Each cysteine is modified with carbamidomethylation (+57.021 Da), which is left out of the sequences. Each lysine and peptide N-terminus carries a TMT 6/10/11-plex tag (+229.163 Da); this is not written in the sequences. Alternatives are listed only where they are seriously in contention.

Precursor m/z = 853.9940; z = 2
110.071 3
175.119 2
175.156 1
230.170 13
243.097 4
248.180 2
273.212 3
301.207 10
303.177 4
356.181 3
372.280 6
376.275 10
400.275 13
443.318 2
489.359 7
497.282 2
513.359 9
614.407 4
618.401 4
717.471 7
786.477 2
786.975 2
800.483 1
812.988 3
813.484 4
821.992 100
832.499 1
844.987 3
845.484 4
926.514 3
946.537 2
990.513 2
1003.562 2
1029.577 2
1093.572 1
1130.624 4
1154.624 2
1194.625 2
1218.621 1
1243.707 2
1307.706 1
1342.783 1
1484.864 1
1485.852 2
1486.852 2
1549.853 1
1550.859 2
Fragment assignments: 230.170 intact tag; 273.212 a1; 301.207 b1; 372.280 a2; 376.275 y1; 400.275 b2; 489.359 y2; 513.359 b3; 614.407 b4; 618.401 y3; 717.471 y4; 821.992 parent-CH4SO++; 832.499 y5; 844.987 parent-H2O++; 845.484 parent-NH3++; 926.514 b7-CH4SO; 946.537 y6; 990.513 b7; 1029.577 y7-CH4SO; 1093.572 y7; 1130.624 y8-CH4SO; 1154.624 b9-CH4SO; 1194.625 y8; 1218.621 b9; 1243.707 y9-CH4SO; 1307.706 y9; 1342.783 y10-CH4SO
Possible identities:
- AVLTM[Oxidation]NDVELK | confident, 99%
Formula: C69[13C]8H133N15[15N]2O23S; Calculated monoisotopic mass: 1705.9690 Da; Precursor mass error: +2.6 ppm; Bonds covered: 10 of 10; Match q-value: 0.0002; From protein: Phosphoglycerate kinase (pgk, A0A6P1ZLI5); Residues: 2-12; Observed mass: 1705.973 Da

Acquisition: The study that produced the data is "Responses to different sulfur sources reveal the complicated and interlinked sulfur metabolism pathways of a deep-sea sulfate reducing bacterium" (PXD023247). organism=Oceanidesulfovibrio marinus. The sample: run type: fraction series; strain: CS1; material: cells. The protease used was trypsin. The instrument in this experiment was Q Exactive Plus; ions were fragmented by HCD.